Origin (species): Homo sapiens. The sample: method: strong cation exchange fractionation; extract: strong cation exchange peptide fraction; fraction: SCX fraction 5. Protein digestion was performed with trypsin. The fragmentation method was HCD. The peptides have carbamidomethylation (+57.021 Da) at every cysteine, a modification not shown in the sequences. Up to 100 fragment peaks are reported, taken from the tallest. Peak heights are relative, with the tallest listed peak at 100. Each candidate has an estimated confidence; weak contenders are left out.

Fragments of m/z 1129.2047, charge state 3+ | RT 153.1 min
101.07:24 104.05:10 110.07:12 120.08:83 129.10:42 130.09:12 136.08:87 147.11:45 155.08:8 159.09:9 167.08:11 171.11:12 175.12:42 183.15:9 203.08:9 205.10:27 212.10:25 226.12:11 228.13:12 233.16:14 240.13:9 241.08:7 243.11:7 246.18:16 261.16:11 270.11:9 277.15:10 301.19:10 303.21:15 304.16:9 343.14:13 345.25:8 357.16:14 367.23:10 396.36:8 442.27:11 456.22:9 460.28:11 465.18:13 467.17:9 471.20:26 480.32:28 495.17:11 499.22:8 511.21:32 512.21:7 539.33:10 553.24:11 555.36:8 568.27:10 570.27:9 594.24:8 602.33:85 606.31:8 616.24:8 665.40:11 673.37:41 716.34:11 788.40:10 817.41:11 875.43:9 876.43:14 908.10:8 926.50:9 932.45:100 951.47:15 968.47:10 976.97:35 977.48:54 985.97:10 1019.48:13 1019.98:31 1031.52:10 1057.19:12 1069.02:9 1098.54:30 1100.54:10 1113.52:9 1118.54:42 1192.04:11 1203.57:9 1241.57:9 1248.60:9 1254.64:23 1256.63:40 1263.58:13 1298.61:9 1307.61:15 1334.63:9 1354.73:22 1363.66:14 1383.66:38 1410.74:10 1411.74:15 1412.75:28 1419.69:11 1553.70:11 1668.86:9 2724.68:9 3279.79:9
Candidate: VGLPIGQGGFGCIYLADMNSSESVGSDAPCVVK with an M+1 precursor
P(correct): 0.90
Molecular formula: C145H230N38O49S3
Calculated monoisotopic mass: 3383.5836 Da
Share of listed intensity explained: 46%
Backbone bonds with an ion: 17 of 32
Protein match: Serine/threonine-protein kinase VRK1 (VRK1, Q99986)
Species: Homo sapiens
Measured neutral mass: 3384.592 Da (M+1 peak)
Order not shown by the fragments: V1-P4, G6-Q7, G8-F10, G11-I13, L15-S20, S21-E22, P29-C30
Identified fragments: 101.07 is imm Q, 104.05 is imm M, 120.08 is imm F, 129.10 is a2, 130.09 is y1-NH3, 136.08 is imm Y, 147.11 is y1, 171.11 is internal GL, 205.10 is internal GF, 243.11 is internal GQG, 246.18 is y2, 277.15 is internal IY, 345.25 is y3, 357.16 is internal PCV, 367.23 is b4, 456.22 is internal PCVV, 480.32 is b5, 602.33 is y5, 665.40 is b7, 673.37 is y6, 788.40 is y7, 875.43 is y8, 876.43 is y8 isotope, 926.50 is b10, 932.45 is y9, 1031.52 is y10, 1100.54 is y11-H2O, 1118.54 is y11, 1256.63 is b13, 1334.63 is y13, 1419.69 is b14